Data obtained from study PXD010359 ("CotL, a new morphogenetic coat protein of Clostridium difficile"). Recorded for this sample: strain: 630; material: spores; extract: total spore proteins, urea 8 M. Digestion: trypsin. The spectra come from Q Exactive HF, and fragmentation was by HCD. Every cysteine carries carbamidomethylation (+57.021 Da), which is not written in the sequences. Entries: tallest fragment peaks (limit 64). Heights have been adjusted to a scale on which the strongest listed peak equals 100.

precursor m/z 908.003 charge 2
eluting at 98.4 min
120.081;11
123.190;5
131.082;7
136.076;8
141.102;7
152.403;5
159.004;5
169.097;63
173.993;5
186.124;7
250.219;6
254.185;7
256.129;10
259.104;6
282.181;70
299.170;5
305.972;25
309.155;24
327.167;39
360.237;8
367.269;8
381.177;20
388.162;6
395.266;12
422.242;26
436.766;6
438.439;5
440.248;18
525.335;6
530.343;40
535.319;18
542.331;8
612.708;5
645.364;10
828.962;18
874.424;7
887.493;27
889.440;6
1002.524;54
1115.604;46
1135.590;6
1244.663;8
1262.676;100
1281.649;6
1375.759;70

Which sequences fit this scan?
1. SAPAIIFIDEIDAVGRK (99%)

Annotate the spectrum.
360.24: y3 | 530.34: y5 | 645.36: y6 | 887.49: y8 | 1002.52: y9 | 1115.60: y10 | 1262.68: y11 | 1375.76: y12 | 828.96: y15²⁺ | 256.13: b3 | 327.17: b4 | 440.25: b5 | 1244.66: y11-H2O | 309.16: b4-H2O | 422.24: b5-H2O | 535.32: b6-H2O | 131.08: a2 | 299.17: a4 | 141.10: int. AP-CO | 169.10: int. AP | 282.18: int. PAI | 395.27: int. PAII | 542.33: int. PAIIF | 120.08: immonium F

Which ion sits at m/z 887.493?
The ion observed at m/z 887.493 is y8. It represents the last 8 residues (EIDAVGRK), charge 1+.

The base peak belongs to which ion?
The signal at m/z 1262.676 is annotated y11: the last 11 residues (FIDEIDAVGRK), charge 1+.

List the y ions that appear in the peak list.
y3, y5, y6, y8, y9, y10, y11, y12 and y15.

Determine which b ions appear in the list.
b3, b4 and b5.